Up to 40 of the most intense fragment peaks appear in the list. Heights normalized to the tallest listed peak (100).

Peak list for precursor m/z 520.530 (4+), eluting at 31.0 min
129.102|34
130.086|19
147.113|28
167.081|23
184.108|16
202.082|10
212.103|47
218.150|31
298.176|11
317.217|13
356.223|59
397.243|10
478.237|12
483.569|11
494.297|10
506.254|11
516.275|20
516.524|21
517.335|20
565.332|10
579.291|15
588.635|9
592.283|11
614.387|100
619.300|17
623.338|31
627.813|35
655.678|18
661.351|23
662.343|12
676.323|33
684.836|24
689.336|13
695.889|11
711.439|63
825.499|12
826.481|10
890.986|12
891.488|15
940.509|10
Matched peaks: 147.113 is y1, 218.150 is y2, 317.217 is y3, 517.335 is y5, 614.387 is y6, 711.439 is y7, 356.223 is y7^2, 940.509 is y9, 695.889 is y13^2, 890.986 is y16^2, 623.338 is y17^3, 661.351 is y18^3, 212.103 is b2, 689.336 is b6, 506.254 is b9^2, 627.813 is b11^2, 684.836 is b12^2, 129.102 is y1-H2O, 130.086 is y1-NH3, 619.300 is b11-NH3^2, 676.323 is b12-NH3^2, 184.108 is a2, 516.275 is p-NH3^4, 202.082 is int. NS, 298.176 is int. PSL, 397.243 is int. PSLV, 478.237 is int. SSFR, 494.297 is int. PPSLV, 565.332 is int. PPSLVA, 516.524 is p-NH3^4 13C, 891.488 is y16^2 13C
Proposed peptides: {"PNSSFRPPQKDNPPSLVAK": "very strong"}
Modified residues: none
Chemical formula: C92H147N27O28
Theoretical neutral mass: 2078.0909 Da
Intensity explained: 86%
Protein match: Serine/threonine-protein kinase PAK 6 (PAK6, Q9NQU5)
Precursor neutral mass: 2078.091 Da
Order taken from the database: S4-R6, P7-Q9, S15-L16

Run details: Sample from Homo sapiens. Peptides were produced with trypsin as the protease. Which fragmentation method? HCD.